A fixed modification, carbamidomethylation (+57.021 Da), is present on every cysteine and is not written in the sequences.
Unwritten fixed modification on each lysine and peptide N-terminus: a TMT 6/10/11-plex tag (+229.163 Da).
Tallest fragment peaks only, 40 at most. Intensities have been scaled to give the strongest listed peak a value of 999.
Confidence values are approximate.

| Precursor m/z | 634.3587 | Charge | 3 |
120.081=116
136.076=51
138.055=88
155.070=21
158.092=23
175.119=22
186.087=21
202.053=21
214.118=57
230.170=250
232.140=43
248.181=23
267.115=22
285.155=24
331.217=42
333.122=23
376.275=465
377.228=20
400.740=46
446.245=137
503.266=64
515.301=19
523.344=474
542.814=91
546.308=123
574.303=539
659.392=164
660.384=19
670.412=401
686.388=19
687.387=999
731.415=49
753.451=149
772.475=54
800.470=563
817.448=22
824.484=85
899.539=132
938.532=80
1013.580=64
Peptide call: TDGALLVNAM(ox)FFK, confident
Modifications: oxidation on M10
Chemical formula: C82[13C]8H143N17[15N]2O23S
Mass error: +0.5 ppm
Intensity explained: 90%
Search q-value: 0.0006
From protein: Serpin H1 (SERPINH1, P50454)
Residues: 195-207
Protein's organism: Homo sapiens
Residues the ladder does not order: none
Interpreted peaks: 376.275 y1+ +K | 523.344 y2+ +F | 670.412 y3+ +F | 817.448 y4+ +M(ox) | 331.217 b1+ +T | 446.245 b2+ +D | 503.266 b3+ +G | 574.303 b4+ +A | 687.387 b5+ +L | 800.470 b6+ +L | 899.539 b7+ +V | 1013.580 b8+ +N | 753.451 y4-CH4SO+ | 824.484 y5-CH4SO+ | 938.532 y6-CH4SO+ | 546.308 a4+ | 659.392 a5+ | 772.475 a6+ | 158.092 internal NA-CO | 186.087 internal NA | 214.118 internal VN | 285.155 internal VNA | 333.122 internal NAM(ox) | 120.081 imm(F) | 230.170 whole tag

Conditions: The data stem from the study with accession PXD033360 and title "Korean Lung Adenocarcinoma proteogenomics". The biological source of the sample is Homo sapiens. The sample: material: lung tissue; clinical group: never-smoker lung adenocarcinoma without EGFR or ALK alteration; extract: tryptic peptides, high-pH reversed-phase fraction, global proteome; fraction: 12. Proteolysis was carried out with trypsin. Tandem mass spectra were obtained on Q Exactive by means of HCD fragmentation.